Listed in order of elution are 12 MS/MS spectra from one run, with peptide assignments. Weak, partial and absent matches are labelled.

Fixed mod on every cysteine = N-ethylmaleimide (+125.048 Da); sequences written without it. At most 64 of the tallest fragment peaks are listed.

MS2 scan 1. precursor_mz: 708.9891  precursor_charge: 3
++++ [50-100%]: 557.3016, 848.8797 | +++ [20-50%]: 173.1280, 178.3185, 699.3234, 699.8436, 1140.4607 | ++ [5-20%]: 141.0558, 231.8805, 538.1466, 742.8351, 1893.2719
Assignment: SLNNPDSSAANSASHDPPTSR [60%] or another sequence or form [40%]
Peak identities:
173.13,a2
557.30,y5
699.32,y14^2
742.84,y15^2
848.88,y17^2

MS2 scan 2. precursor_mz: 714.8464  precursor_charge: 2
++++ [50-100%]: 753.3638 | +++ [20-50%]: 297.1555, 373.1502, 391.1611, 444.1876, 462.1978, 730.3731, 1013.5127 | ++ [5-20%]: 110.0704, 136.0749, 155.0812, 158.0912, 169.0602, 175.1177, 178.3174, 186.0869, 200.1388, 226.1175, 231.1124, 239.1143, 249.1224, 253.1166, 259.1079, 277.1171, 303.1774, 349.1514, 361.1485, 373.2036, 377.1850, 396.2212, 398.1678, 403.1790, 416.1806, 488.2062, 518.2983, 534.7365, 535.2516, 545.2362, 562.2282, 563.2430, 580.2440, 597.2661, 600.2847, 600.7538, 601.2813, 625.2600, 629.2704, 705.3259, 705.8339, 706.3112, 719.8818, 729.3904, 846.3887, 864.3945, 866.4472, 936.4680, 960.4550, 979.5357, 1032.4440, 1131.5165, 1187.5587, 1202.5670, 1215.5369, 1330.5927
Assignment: SDGGVFIPHSEQR [85%] or another sequence or form [15%]
Formula: C61H93N19O21
Precursor error: -0.8 ppm
Share of listed intensity explained: 32%
Peak identities:
110.07,imm(H)
158.09,y1-17
175.12,y1
303.18,y2
377.19,y6^2
398.17,b5-18
416.18,b5
535.25,a6
545.24,b6-18
563.24,b6
705.83,prec-18^2
753.36,y6
866.45,y7
1013.51,y8

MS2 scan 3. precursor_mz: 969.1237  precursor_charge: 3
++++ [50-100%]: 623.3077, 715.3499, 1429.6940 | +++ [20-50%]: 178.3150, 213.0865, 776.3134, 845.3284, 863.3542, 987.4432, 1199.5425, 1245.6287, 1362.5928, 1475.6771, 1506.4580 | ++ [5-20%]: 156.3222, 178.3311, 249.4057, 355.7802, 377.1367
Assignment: RATVTGGNDDPDYLPSPPSAAQGASSSSAK via the M+1 peak [60%] or another sequence or form [40%]
Peak identities:
213.09,internal-DP
623.31,y14^2
715.35,y16^2
987.44,b10
1362.59,b13
1429.69,y16
1475.68,b14

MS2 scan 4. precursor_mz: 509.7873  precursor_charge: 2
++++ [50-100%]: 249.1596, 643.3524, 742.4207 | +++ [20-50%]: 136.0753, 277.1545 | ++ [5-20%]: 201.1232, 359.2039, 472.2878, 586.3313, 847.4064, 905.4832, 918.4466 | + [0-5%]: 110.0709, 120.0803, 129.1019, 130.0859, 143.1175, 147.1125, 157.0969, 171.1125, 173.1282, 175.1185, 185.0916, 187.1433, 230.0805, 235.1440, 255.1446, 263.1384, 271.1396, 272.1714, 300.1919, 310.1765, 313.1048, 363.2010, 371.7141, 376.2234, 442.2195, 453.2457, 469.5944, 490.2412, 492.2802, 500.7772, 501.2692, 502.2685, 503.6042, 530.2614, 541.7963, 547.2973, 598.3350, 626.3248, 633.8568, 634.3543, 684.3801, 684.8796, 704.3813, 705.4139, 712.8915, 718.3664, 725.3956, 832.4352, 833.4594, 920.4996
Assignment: LYVGNLSPR [99%]
Formula: C46H75N13O13
Precursor error: -0.7 ppm
Share of listed intensity explained: 86%
Peak identities:
129.10,internal-VG-28
136.08,imm(Y)
157.10,internal-VG
173.13,internal-LS-28
175.12,y1
185.09,internal-SP
201.12,internal-LS
235.14,internal-YV-28
249.16,a2
255.14,y2-17
263.14,internal-YV
271.14,internal-VGN
272.17,y2
277.15,b2
359.20,y3
363.20,y7-17^2
371.71,y7^2
376.22,b3
453.25,y8^2
472.29,y4
500.78,prec-18^2
501.27,prec-17^2
530.26,b5-17
586.33,y5
626.32,y6-17
643.35,y6
725.40,y7-17
742.42,y7
905.48,y8

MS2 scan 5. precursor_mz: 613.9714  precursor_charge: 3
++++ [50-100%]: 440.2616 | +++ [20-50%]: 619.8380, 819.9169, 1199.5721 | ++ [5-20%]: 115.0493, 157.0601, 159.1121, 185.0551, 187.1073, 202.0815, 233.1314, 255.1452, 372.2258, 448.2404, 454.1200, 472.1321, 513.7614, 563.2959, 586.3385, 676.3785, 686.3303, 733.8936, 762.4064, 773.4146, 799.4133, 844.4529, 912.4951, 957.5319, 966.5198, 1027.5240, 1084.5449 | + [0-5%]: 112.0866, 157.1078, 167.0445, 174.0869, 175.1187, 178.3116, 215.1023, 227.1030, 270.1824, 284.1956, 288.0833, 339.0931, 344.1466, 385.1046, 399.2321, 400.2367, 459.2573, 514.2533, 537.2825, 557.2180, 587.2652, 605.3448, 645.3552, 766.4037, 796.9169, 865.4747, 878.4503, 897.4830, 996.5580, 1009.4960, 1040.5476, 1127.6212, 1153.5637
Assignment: SNN[Deamidated]GDIIVMPSRDPAPR [90%]
Formula: C76H126N24O27S
Precursor error: -1.2 ppm
Share of listed intensity explained: 52%
Peak identities:
112.09,imm(R-17)
157.11,y1-18
174.09,a2
175.12,y1
185.06,b2-17
202.08,b2
255.15,y2-17
288.08,internal-N[Deamidated]GD
440.26,y4
448.24,y8^2
472.13,b5-17
513.76,y9^2
537.28,y5-18
563.30,y10^2
619.84,y11^2
676.38,y12^2
733.89,y13^2
762.41,y14^2
819.92,y15^2
878.45,y8-17
1009.50,y9-17

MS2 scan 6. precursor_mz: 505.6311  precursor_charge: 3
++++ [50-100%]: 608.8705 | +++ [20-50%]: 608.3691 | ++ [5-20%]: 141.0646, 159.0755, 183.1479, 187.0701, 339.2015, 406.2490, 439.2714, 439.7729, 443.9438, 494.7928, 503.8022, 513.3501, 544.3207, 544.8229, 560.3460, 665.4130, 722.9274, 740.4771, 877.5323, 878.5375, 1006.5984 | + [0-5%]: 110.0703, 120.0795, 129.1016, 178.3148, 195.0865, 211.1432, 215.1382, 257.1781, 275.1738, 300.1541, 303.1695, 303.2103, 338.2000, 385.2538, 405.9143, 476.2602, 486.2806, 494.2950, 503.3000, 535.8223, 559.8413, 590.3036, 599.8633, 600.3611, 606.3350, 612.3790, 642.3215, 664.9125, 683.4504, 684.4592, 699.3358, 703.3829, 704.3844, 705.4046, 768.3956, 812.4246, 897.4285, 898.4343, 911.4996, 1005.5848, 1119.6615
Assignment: ADLPIQHGGIPLRK [99%]
Formula: C68H115N21O18
Precursor error: -0.9 ppm
Share of listed intensity explained: 34%
Peak identities:
110.07,imm(H)
129.10,y1-18
159.08,a2
187.07,b2
257.18,y4^2
300.15,b3
303.21,y2
339.20,internal-PIQ
405.91,y11^3
439.27,y8^2
476.26,internal-PIQH
494.79,y9-17^2
503.30,y9^2
513.35,y4
559.84,y10^2
590.30,internal-PIQHGG
599.86,y11-17^2
600.36,y11-17^2 isotope
608.37,y11^2
664.91,y12^2
683.45,y6
740.48,y7
877.53,y8
1005.58,y9

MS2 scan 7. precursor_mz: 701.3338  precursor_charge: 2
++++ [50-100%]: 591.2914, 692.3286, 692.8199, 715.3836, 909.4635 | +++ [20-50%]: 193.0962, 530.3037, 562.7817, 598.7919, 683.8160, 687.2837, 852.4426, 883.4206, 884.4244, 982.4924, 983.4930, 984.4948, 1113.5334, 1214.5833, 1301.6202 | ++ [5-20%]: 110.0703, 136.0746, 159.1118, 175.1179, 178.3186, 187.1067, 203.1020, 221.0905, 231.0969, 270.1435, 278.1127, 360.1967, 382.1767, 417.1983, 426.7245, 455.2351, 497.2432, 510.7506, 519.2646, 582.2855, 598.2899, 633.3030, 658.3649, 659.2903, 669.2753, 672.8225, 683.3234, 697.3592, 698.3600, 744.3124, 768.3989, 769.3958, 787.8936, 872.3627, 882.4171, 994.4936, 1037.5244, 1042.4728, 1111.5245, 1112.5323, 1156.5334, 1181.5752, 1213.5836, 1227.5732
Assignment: GYGSQGHGQGLNAR [99%]
Formula: C57H88N22O20
Precursor error: -1.1 ppm
Share of listed intensity explained: 57%
Peak identities:
110.07,imm(H)
136.07,imm(Y)
175.12,y1
193.10,a2
221.09,b2
278.11,b3
360.20,y3
426.72,y8^2
455.24,y9^2
510.75,y10-17^2
519.26,y10^2
530.30,y5
562.78,y11^2
582.29,y12-18^2
591.29,y12^2
658.36,y6
659.29,a7
669.28,b7-18
672.82,y13^2
687.28,b7
692.33,prec-18^2
692.82,prec-17^2
698.36,y7-17
715.38,y7
852.44,y8
872.36,b9
909.46,y9
1037.52,y10
1042.47,b11
1181.58,y12

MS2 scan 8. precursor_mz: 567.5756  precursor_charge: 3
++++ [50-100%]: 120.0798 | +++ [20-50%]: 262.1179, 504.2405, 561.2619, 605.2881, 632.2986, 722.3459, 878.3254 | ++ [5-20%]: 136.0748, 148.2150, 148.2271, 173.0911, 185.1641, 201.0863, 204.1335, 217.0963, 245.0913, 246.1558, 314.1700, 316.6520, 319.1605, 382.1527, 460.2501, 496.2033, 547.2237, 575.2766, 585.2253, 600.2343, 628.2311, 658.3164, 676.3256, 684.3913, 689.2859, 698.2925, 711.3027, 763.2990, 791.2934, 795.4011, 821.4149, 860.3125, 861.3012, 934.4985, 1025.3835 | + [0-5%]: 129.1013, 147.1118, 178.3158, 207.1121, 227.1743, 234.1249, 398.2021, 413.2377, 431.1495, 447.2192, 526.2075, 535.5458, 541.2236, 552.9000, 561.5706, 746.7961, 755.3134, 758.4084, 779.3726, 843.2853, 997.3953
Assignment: FNLNDYSFATGQDGK + an aluminium ion in place of three protons (+23.958 Da) (site open) [90%]
Peak identities:
120.08,imm(F)
129.10,y1-18
136.07,imm(Y)
147.11,y1
173.09,internal-AT
204.13,y2
234.12,a2
245.09,b2-17
262.12,b2
319.16,y3
447.22,y4
504.24,y5
561.57,prec-18^3
600.23,a5
605.29,y6
628.23,b5
658.32,y7-18
676.33,y7
711.30,y13-18^2
763.30,a6
791.29,b6
860.31,b7-18
861.30,b7-17
878.33,b7
997.40,a8
1025.38,b8

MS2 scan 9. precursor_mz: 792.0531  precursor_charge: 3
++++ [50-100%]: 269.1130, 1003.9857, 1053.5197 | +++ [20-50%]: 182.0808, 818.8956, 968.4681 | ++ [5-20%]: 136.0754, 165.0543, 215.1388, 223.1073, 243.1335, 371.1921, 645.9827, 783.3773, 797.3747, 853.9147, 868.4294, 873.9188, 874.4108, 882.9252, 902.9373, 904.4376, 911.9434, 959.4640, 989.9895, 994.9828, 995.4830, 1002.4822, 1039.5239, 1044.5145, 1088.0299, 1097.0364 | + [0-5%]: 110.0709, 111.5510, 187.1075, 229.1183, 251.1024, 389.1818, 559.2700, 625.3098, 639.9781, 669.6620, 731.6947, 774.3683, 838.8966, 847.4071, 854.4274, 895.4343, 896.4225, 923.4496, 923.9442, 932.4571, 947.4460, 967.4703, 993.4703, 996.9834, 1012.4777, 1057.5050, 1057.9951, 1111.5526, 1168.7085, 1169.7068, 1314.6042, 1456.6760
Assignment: LEQPYQHVGFDAAHLTQAVSY [99%]
Formula: C108H156N28O33
Precursor error: -0.6 ppm
Share of listed intensity explained: 73%
Peak identities:
110.07,imm(H)
136.08,imm(Y)
182.08,y1
187.11,internal-VS
215.14,a2
243.13,b2
251.10,y2-18
269.11,y2
371.19,b3
389.18,internal-QPY
625.31,internal-PYQHV
797.37,b14^2
853.91,b15^2
868.43,a7
895.43,b16-18^2
896.42,b7
904.44,b16^2
959.46,b17-18^2
968.47,b17^2
993.47,y18-18^2
994.98,b18-18^2
995.48,b8
1002.48,y18^2
1003.99,b18^2
1044.51,b19-18^2
1053.52,b19^2
1057.51,y19-18^2
1058.00,y19-17^2
1088.03,b20-18^2
1097.04,b20^2
1314.60,b11
1456.68,b13

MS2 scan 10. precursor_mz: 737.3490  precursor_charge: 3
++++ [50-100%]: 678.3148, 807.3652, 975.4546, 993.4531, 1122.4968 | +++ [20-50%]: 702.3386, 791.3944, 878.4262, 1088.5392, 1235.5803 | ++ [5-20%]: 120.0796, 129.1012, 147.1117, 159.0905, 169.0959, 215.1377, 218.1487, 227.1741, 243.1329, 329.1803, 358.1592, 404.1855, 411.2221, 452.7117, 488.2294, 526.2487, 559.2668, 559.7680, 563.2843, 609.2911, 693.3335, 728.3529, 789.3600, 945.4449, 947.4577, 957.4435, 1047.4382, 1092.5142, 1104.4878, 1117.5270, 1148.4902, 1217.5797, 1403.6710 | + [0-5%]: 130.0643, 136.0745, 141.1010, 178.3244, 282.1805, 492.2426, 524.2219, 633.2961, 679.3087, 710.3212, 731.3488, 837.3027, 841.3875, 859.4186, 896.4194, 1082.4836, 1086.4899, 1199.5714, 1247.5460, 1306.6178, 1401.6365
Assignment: unknown

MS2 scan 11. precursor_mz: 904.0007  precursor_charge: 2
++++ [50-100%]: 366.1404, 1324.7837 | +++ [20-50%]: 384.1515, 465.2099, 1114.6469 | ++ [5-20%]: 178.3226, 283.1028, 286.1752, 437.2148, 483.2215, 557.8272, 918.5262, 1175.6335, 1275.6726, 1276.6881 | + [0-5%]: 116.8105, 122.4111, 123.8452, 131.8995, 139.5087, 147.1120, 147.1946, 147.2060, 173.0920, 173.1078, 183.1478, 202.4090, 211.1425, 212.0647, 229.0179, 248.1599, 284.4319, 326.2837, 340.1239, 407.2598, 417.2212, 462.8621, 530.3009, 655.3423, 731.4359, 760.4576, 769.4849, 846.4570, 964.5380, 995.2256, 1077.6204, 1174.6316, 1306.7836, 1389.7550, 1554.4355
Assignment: GN[Ammonia-loss]GATVPIPVSASNVVITK [70%] or another sequence or form [30%]
Peak identities:
147.11,y1
173.09,internal-AT
183.15,internal-PI-28
211.14,internal-PI
212.06,b3
248.16,y2
283.10,b4
366.14,b5-18
384.15,b5
465.21,b6-18
483.22,b6
557.83,y11^2
760.46,y7
918.53,y9
1114.65,y11
1306.78,y13-18
1324.78,y13

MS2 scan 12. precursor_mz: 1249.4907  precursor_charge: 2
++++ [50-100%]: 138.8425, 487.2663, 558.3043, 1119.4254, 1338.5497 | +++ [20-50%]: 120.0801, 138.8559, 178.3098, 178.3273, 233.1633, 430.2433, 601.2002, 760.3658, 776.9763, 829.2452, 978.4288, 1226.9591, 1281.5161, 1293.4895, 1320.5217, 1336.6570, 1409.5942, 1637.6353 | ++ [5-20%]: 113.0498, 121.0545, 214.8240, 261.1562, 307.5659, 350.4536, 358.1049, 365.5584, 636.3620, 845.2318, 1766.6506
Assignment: FLGGECECAGGCSM[Oxidation]SDAGPWK via the M+2 peak [90%]
Formula: C105H150N26O37S4
Share of listed intensity explained: 26%
Peak identities:
120.08,imm(F)
233.16,a2
261.16,b2
430.24,y3
487.27,y4
558.30,y5
760.37,y7

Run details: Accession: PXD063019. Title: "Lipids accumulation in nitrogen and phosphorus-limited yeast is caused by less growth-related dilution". The study covers Yarrowia lipolytica and Rhodotorula toruloides. Recorded for this sample: strain: IFO0880; material: cells; method: label-free data-dependent acquisition, Orbitrap Fusion Lumos. Proteolysis: trypsin. Dissociation method: HCD.